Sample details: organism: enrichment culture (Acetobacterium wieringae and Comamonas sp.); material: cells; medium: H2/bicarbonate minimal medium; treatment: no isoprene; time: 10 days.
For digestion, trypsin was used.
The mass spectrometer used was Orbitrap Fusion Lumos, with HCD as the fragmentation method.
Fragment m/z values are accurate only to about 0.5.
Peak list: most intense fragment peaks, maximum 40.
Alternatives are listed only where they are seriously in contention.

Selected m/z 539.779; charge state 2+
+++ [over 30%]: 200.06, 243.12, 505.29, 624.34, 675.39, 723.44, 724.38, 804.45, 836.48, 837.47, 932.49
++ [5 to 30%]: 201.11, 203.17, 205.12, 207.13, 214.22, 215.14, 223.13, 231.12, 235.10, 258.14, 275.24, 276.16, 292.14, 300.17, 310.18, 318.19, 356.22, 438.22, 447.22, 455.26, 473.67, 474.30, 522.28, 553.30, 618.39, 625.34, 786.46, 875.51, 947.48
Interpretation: [Carbamyl]-AQIVADYQK
Match confidence: 85%
Mods: carbamylation on the N-terminus
Formula: C47H75N13O16
Matched intensity: 59%
Bonds covered: 7 of 8
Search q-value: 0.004
Observed mass: 1077.543 Da
Fragment annotation: 275.24 is y2, 438.22 is y3, 553.30 is y4, 624.34 is y5, 723.44 is y6, 836.48 is y7, 243.12 is b2, 356.22 is b3, 455.26 is b4, 804.45 is b7, 932.49 is b8, 258.14 is y2-17, 947.48 is y8-17, 786.46 is b7-18, 215.14 is a2, 625.34 is y5 iso1, 724.38 is y6 iso1, 837.47 is y7 iso1